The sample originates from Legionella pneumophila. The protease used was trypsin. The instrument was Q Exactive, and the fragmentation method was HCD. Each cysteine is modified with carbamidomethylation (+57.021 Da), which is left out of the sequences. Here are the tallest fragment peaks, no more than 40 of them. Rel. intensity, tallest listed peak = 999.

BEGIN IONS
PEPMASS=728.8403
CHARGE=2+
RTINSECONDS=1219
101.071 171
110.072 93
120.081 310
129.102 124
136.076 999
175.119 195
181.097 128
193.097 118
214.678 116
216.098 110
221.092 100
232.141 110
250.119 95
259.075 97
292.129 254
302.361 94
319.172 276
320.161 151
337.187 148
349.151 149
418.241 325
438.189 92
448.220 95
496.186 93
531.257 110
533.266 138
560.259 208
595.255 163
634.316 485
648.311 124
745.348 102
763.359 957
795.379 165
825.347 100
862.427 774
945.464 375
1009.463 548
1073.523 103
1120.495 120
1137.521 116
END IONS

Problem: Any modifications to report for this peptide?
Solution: Yes, it bears oxidation on M5.

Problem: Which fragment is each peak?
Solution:
| m/z | ion |
|---|---|
| 175.119 | y1 +R |
| 232.141 | y2 +G |
| 319.172 | y3 +S |
| 418.241 | y4 +V |
| 533.266 | y5 +D |
| 634.316 | y6 +T |
| 763.359 | y7 +E |
| 862.427 | y8 +V |
| 1009.463 | y9 +M[Oxidation] |
| 1137.521 | y10 +Q |
| 320.161 | b3 +VGY |
| 448.220 | b4 +Q |
| 595.255 | b5 +M[Oxidation] |
| 745.348 | y7-H2O |
| 945.464 | y9-CH4SO |
| 1073.523 | y10-CH4SO |
| 560.259 | y10-H2O^2 |
| 531.257 | b5-CH4SO |
| 1120.495 | b10-H2O |
| 129.102 | a2 |
| 193.097 | internal GY-CO |
| 221.092 | internal GY |
| 292.129 | internal YQ |
| 349.151 | internal GYQ |
| 496.186 | internal GYQM[Oxidation] |
| 101.071 | imm. Q |
| 136.076 | imm. Y |

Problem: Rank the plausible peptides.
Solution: VGYQM[Oxidation]VETDVSGR
Match confidence: secure